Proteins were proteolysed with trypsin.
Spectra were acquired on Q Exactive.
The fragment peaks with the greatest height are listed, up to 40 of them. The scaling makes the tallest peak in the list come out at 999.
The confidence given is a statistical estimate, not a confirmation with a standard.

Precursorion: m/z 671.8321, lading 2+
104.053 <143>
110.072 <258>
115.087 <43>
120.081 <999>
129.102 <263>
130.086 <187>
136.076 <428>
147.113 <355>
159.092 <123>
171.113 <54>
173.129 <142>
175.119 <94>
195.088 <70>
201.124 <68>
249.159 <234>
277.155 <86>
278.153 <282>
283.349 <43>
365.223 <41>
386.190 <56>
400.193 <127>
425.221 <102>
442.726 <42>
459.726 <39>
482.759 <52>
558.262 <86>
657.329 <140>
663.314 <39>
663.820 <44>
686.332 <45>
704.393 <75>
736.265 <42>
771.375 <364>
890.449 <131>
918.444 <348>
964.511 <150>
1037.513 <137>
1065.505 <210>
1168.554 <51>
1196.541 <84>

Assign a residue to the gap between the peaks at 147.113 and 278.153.
The residue matching the gap of 131.040 is methionine (M), residue mass 131.040.

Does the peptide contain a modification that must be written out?
Nope.

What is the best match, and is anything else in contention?
RQDGTVNFFMK
Confidence: near certain, 99%

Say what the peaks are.
* 147.113 = y1+
* 278.153 = y2+
* 425.221 = y3+
* 686.332 = y5+
* 400.193 = b3+
* 558.262 = b5+
* 657.329 = b6+
* 771.375 = b7+
* 386.190 = b7++
* 918.444 = b8+
* 459.726 = b8++
* 1065.505 = b9+
* 1196.541 = b10+
* 129.102 = y1-H2O+
* 130.086 = y1-NH3+
* 1168.554 = y10-H2O+
* 890.449 = a8+
* 1037.513 = a9+
* 663.314 = precursor-NH3++
* 173.129 = TV-CO internal
* 201.124 = TV internal
* 104.053 = M immonium
* 120.081 = F immonium
* 663.820 = precursor-NH3++ M+1

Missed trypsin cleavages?
1, namely after R1.